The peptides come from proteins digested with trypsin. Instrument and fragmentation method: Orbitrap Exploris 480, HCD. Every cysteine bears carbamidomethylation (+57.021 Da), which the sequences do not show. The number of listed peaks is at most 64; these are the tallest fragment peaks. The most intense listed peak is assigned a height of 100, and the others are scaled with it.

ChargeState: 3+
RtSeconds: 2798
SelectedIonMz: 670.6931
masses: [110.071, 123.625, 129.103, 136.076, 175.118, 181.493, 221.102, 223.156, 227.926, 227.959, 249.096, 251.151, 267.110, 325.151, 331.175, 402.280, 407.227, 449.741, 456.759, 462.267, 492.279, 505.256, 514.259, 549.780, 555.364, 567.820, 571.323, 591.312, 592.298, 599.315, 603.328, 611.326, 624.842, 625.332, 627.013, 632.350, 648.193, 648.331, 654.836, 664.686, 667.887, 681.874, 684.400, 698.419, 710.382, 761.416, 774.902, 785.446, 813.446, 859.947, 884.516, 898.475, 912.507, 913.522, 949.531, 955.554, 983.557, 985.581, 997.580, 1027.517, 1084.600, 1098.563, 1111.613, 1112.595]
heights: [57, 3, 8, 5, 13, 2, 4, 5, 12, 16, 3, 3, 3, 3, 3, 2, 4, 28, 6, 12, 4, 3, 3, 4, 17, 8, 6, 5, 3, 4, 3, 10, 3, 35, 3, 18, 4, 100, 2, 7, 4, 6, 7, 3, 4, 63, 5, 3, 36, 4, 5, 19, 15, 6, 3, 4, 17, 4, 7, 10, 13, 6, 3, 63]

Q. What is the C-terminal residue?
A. R, arginine.

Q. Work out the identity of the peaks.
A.
110.071  imm H
175.118  y1+
223.156  internal-HL-CO
251.151  internal-HL
267.110  internal-Q[Deamidated]H
331.175  a3+
407.227  b7++
449.741  y8++
456.759  b8++
462.267  y4+
492.279  b9++
505.256  y9-H2O++
514.259  y9++
549.780  y10++
571.323  b5+
591.312  y5+
599.315  y11++
625.332  b11++
632.350  y17+++
648.331  y6+
654.836  y12-H2O++
664.686  prec-H2O+++
681.874  b12++
684.400  b6+
710.382  b13++
761.416  y7+
774.902  b14++
785.446  a7+
813.446  b7+
859.947  b16-H2O++
884.516  a8+
898.475  y8+
912.507  b8+
955.554  a9+
983.557  b9+
1027.517  y9+
1084.600  a10+
1098.563  y10+
1112.595  b10+

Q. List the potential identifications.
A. DSRLVLEVAQ[Deamidated]HLGESTVR - 99%